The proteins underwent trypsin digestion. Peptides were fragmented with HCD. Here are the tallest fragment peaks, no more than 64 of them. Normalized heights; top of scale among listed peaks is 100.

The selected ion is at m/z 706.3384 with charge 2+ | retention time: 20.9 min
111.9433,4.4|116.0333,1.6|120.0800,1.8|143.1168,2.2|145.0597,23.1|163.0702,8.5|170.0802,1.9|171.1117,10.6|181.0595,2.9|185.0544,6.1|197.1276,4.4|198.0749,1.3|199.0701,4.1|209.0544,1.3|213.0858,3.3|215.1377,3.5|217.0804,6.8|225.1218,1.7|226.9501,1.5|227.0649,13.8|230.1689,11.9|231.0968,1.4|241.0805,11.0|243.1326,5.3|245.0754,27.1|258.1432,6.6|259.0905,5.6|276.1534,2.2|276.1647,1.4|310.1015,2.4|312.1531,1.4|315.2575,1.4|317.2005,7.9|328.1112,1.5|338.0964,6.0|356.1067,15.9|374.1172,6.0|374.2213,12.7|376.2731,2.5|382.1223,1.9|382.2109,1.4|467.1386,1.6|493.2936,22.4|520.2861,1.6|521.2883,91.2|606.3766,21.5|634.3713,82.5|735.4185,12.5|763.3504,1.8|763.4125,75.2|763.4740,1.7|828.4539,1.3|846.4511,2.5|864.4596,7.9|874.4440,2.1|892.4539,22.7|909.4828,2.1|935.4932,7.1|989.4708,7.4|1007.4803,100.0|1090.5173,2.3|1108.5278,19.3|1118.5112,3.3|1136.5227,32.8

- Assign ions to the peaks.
  y2+ +GS (163.0702) | y3+ +L (276.1534) | b1+ +[TMT6plex]-S (317.2005) | b2+ +G (374.2213) | b3+ +F (521.2883) | b4+ +I (634.3713) | b5+ +E (763.4125) | b6+ +E (892.4539) | b7+ +D (1007.4803) | b8+ +E (1136.5227) | y2-H2O+ (145.0597) | y3-H2O+ (258.1432) | b6-H2O+ (874.4440) | b7-H2O+ (989.4708) | b8-H2O+ (1118.5112) | a3+ (493.2936) | a4+ (606.3766) | a5+ (735.4185) | a6+ (864.4596) | a8+ (1108.5278) | int(LG-CO) (143.1168) | int(LG) (171.1117) | int(IE-CO) (215.1377) | int(ED-CO) (217.0804) | int(IE-H2O) (225.1218) | int(ED-H2O) (227.0649) | int(EE-CO) (231.0968) | int(EE-H2O) (241.0805) | int(IE) (243.1326) | int(ED) (245.0754) | int(EE) (259.0905) | int(EED-H2O) (356.1067) | int(EED) (374.1172) | imm. F (120.0800) | intact tag (230.1689)

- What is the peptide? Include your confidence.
  [TMT6plex]-SGFIEEDELGS, 0.99